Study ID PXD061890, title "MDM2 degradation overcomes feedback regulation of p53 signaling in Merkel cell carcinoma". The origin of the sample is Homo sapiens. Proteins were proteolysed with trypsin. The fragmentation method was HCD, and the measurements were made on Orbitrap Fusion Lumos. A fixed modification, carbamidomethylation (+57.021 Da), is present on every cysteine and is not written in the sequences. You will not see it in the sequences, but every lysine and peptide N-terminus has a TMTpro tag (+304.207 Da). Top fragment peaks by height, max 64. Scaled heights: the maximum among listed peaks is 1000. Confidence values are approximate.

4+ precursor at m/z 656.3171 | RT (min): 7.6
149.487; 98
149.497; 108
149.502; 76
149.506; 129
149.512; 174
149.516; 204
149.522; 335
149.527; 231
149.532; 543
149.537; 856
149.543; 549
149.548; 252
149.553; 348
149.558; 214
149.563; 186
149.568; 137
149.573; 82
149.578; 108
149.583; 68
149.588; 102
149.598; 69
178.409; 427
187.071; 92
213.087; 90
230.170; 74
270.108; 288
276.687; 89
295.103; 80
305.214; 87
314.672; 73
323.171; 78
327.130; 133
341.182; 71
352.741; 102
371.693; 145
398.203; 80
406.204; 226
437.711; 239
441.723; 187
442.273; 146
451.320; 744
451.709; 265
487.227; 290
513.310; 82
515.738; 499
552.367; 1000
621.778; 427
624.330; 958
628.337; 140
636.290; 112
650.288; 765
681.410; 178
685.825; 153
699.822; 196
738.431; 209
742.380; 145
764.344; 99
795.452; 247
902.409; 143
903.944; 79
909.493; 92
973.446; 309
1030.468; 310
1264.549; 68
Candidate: HADNCAGPDGVEGENGGETK (confidence 99%)
Calculated mass: 2621.2273 Da | Share of listed intensity explained: 48% | Bonds covered: 17 of 19 | Protein: Transcriptional repressor CTCF (CTCF, P49711) | Protein's organism: Homo sapiens | Precursor neutral mass: 2621.239 Da | Residues the ladder does not order: P8-D9, G13-E14
Fragment annotation: 187.071: int. AD, 213.087: int. PD, 270.108: int. GPD, 276.687: y2^2, 305.214: tag ion, 314.672: b3^2, 327.130: int. GPDG, 371.693: b4^2, 442.273: b1, 451.320: y1, 451.709: b5^2, 487.227: b6^2, 513.310: b2, 515.738: b7^2, 552.367: y2, 621.778: b9^2, 628.337: b3, 650.288: b10^2, 681.410: y3, 699.822: b11^2, 738.431: y4, 742.380: b4, 764.344: b12^2, 795.452: y5, 902.409: b5, 909.493: y6, 973.446: b6, 1030.468: b7